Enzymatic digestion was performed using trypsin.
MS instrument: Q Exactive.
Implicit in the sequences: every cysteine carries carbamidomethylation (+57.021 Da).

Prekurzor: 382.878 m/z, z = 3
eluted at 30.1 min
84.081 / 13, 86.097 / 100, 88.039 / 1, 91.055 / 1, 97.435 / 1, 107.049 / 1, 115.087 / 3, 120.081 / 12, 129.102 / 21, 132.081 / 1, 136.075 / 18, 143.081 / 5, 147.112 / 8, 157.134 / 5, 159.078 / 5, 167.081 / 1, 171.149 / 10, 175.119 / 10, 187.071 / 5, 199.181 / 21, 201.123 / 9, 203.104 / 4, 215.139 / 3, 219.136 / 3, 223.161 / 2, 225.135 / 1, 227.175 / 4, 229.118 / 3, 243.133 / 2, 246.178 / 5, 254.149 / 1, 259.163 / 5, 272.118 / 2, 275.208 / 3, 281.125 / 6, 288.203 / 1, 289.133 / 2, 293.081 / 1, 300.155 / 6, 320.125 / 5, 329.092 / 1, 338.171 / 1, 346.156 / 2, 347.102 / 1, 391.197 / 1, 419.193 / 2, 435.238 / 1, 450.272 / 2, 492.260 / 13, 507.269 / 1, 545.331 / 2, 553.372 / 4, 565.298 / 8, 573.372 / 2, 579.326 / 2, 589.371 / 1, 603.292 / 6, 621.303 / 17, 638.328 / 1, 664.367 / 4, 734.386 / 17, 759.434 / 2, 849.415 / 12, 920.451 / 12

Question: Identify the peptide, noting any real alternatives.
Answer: LIADIEGCKK
Confidence: 99%

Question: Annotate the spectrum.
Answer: 86.097: imm(L/I), 199.181: a2, 129.102: y1-H2O, 621.303: y5, 734.386: y6, 492.260: y4, 84.081: imm(K-NH3), 920.451: y8, 849.415: y7, 201.123: int DI-CO, 147.112: y1, 603.292: y5-H2O, 300.155: int IAD, 187.071: int AD, 159.078: int AD-CO, 227.175: b2, 275.208: y2, 229.118: int DI, 215.139: int IE-CO, 289.133: int CK, 243.133: int IE, 346.156: int GCK, 88.039: imm(D), 435.238: y3, 329.092: int EGC-H2O, 347.102: int EGC

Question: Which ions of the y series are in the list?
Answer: y1, y2, y3, y4, y5, y6, y7 and y8.

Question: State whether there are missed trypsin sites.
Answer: 1 missed, following K9.